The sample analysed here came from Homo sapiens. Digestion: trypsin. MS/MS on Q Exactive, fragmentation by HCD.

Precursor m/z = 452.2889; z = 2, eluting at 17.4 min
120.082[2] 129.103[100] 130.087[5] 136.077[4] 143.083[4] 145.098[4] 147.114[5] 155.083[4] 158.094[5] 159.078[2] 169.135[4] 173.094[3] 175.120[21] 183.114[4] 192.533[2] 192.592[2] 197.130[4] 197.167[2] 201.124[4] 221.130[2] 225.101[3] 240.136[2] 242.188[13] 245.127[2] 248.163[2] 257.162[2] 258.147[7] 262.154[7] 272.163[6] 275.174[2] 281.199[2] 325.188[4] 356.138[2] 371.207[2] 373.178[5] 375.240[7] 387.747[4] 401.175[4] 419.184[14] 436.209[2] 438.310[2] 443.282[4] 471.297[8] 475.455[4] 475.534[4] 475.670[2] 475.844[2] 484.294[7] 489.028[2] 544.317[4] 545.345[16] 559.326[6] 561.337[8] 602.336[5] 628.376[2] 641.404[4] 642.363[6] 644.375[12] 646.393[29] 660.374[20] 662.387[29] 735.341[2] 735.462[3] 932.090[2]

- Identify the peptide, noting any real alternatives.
  KITSVISR (very high)

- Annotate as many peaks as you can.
  662.387  y6
175.120  y1
242.188  b2
644.375  y6-H2O
561.337  y5
262.154  y2
375.240  y3
272.163  y5-H2O 2+
158.094  y1-NH3
544.317  y5-NH3
443.282  prec-H2O 2+
245.127  y2-NH3

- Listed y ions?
  y1, y2, y3, y5 and y6.

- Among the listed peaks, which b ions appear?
  b2.